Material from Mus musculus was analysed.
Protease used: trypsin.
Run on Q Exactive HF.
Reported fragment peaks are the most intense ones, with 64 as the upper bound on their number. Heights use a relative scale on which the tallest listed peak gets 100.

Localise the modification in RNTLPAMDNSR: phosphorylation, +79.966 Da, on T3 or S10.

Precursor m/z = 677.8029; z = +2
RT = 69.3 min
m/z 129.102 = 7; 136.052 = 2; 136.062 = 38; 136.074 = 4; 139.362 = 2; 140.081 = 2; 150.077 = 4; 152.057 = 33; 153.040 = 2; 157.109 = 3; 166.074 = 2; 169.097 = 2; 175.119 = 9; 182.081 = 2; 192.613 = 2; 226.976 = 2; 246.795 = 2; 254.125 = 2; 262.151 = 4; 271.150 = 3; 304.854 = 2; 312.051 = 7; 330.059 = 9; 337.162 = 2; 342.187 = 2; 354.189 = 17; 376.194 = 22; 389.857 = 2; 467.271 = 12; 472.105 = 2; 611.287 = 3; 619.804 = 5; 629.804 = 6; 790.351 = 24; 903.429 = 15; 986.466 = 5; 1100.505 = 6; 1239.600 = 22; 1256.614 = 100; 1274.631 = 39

Site: T3. Peptide: RNT(ph)LPAMDNSR. When tested against y3 at 376.194, y7 at 790.351 and y8 at 903.429, the placement at T3 holds and the placement at S10 does not.

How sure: 99%
Labelled peaks: 157.109 -> y1-H2O; 175.119 -> y1; 254.125 -> b2-NH3; 262.151 -> y2; 271.150 -> b2; 354.189 -> b3-H3PO4; 376.194 -> y3; 467.271 -> b4-H3PO4; 790.351 -> y7; 903.429 -> y8; 986.466 -> y9-H3PO4; 1100.505 -> y10-H3PO4